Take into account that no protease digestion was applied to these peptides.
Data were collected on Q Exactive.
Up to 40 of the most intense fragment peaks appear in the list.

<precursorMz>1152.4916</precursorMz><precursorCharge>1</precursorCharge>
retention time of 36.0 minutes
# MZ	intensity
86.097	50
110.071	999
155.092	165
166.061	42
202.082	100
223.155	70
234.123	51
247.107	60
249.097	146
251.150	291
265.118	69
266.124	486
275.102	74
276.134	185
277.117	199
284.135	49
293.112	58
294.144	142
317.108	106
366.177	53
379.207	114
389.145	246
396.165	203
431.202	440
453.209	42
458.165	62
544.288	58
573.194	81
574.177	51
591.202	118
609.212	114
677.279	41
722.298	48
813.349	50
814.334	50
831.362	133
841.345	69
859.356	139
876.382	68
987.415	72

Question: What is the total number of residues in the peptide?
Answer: Number of residues: 9.

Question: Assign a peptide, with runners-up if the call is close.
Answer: EYNSDLHQF
Estimated probability: 99%

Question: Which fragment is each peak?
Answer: [(86.097, "Imm-L/I"), (110.071, "Imm-H"), (202.082, "int. NS"), (223.155, "int. LH-CO"), (251.150, "int. LH"), (265.118, "a2+"), (266.124, "int. HQ"), (276.134, "y2-H2O+"), (293.112, "b2+"), (294.144, "y2+"), (317.108, "int. NSD"), (366.177, "int. DLH"), (379.207, "int. LHQ"), (431.202, "y3+"), (453.209, "int. SDLH"), (544.288, "y4+"), (591.202, "b5-H2O+"), (609.212, "b5+"), (722.298, "b6+"), (831.362, "a7+"), (841.345, "b7-H2O+"), (859.356, "b7+"), (987.415, "b8+")]

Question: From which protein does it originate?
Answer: Mitotic checkpoint serine/threonine-protein kinase BUB1 (BUB1, O43683), residues 77 to 85.

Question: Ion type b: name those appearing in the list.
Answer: b2, b5, b6, b7 and b8.

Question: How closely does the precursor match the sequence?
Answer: Error -3.5 ppm vs. calculated m/z 1152.4956.